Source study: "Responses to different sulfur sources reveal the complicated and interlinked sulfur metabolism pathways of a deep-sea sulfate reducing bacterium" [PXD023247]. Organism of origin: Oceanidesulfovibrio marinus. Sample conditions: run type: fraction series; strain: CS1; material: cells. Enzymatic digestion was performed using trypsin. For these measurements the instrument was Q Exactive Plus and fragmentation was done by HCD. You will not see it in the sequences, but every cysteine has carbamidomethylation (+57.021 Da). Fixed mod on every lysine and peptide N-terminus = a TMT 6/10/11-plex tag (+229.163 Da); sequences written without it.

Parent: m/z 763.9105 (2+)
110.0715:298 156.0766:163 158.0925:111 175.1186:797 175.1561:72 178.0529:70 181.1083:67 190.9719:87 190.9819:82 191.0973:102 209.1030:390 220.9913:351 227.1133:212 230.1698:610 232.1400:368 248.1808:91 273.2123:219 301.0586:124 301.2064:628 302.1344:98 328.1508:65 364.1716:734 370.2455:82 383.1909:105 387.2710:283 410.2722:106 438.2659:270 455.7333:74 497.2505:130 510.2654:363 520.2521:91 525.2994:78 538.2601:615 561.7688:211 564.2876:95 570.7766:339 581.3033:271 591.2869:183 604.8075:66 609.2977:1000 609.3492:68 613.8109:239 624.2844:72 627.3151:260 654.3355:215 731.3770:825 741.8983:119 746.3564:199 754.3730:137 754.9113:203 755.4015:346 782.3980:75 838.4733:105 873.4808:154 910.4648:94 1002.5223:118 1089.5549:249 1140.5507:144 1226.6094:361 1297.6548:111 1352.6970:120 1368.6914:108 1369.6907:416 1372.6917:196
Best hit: AHSEQQTELVR
Confidence: very strong, 99%
Lower-ranked matches: nothing close
Modified residues: only the fixed ones; Elemental formula: C61[13C]4H108N19[15N]O22; Theoretical neutral mass: 1525.8052 Da; Error: +0.8 ppm; Intensity explained: 46%; Backbone bonds with an ion: 9 of 10; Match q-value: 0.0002; Protein: Cytosolic protein (E8L03_12360, A0ABX6NGC4); Position in protein: 2-12; Observed mass: 1525.806 Da; Order not fixed by the main ion series: T7-E8
Ion assignments: [(175.1186, "y1"), (387.2710, "y3"), (873.4808, "y7"), (1002.5223, "y8"), (1089.5549, "y9"), (1226.6094, "y10"), (613.8109, "y10++"), (301.2064, "b1"), (438.2659, "b2"), (525.2994, "b3"), (654.3355, "b4"), (782.3980, "b5"), (910.4648, "b6"), (455.7333, "b6++"), (1140.5507, "b8"), (570.7766, "b8++"), (627.3151, "b9++"), (1352.6970, "b10"), (158.0925, "y1-NH3"), (370.2455, "y3-NH3"), (604.8075, "y10-H2O++"), (383.1909, "b5-NH3++"), (497.2505, "b7-H2O++"), (561.7688, "b8-H2O++"), (273.2123, "a1"), (410.2722, "a2"), (754.9113, "prec-H2O++"), (755.4015, "prec-NH3++"), (110.0715, "H immonium"), (230.1698, "intact tag")]